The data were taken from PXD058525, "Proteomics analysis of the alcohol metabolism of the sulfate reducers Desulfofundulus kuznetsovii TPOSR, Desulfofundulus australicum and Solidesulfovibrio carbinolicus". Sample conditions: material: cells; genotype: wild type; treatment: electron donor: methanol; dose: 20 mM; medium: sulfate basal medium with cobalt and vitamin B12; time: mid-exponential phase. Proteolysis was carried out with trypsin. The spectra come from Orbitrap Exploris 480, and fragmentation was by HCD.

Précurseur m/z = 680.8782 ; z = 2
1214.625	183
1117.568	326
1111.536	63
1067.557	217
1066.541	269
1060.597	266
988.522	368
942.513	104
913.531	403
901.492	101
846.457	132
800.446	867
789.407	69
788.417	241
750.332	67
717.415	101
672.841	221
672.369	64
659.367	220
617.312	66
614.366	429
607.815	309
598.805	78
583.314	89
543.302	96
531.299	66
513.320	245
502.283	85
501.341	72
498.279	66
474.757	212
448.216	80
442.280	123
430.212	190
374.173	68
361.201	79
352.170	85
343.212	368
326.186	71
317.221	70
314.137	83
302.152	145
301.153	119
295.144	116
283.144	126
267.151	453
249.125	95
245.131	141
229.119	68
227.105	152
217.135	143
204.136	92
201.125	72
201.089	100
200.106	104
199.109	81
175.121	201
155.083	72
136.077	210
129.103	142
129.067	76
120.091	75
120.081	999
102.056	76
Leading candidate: GAATFIWTAVPAR
Match probability: 99%
Modified residues: none
Mass error: +8.8 ppm
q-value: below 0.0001
Source protein: Thioester oxidase (C3Y92_08010, A0A4P6HPS5)
Location: 167-179
Peak identities:
Imm-F: 120.081
y7: 800.446
y6: 614.366
y8: 913.531
y3: 343.212
y9: 1060.597
y5: 513.320
y1: 175.121
b5-H2O: 430.212
b4-H2O: 283.144
y4: 442.280
b4: 301.153
b3: 200.106
b6-H2O: 543.302
int TF: 249.125
b5: 448.216
b2: 129.067
y3-NH3: 326.186
prec-NH3++: 672.369
Probable second peptide in the scan: FFGYESEALLGK/2 at m/z 680.84, with y2 204.136, b2 295.144, y3 317.221, b3 352.170, y5 501.341, y7 717.415, y8 846.457, y10 1066.541